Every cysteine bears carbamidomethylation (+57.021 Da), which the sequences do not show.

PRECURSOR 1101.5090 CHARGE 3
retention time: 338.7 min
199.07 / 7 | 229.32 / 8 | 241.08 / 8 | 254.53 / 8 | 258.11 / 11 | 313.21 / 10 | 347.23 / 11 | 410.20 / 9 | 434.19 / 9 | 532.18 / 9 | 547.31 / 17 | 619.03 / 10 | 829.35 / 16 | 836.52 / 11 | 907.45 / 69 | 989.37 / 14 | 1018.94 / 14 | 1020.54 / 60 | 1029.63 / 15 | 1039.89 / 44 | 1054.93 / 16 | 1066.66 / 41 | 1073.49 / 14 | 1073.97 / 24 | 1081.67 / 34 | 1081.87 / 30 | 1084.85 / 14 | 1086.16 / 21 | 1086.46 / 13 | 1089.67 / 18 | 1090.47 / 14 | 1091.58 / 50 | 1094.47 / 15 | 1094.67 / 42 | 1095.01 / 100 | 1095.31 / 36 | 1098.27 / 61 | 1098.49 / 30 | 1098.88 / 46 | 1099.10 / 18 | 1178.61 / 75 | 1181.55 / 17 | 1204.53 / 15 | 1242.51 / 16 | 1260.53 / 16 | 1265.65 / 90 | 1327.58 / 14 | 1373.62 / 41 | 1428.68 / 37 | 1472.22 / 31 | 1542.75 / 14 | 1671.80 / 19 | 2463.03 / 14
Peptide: EFSHAEQCLTGLQEENYSSALSCIAESLK at M+1 (0.90)
Modifications: only the fixed ones
Bonds covered: 14 of 28
From protein: Integrator complex subunit 7 (INTS7, Q9NVH2)
Observed mass: 3301.505 Da (M+1 peak)
Matched peaks: [(258.11, "EQ internal"), (347.23, "y3"), (547.31, "y5"), (829.35, "b7"), (907.45, "y8"), (989.37, "b8"), (1018.94, "b17 2+"), (1020.54, "y9"), (1091.58, "y10"), (1178.61, "y11"), (1242.51, "b11-H2O"), (1260.53, "b11"), (1265.65, "y12"), (1373.62, "b12"), (1428.68, "y13"), (1542.75, "y14"), (1671.80, "y15")]

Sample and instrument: Sample: Homo sapiens. The sample: material: cell lysate tryptic digest; method: 1D RP UHPLC-MS/MS, 480 min gradient. Enzyme used for proteolysis: trypsin. Ions fragmented via HCD.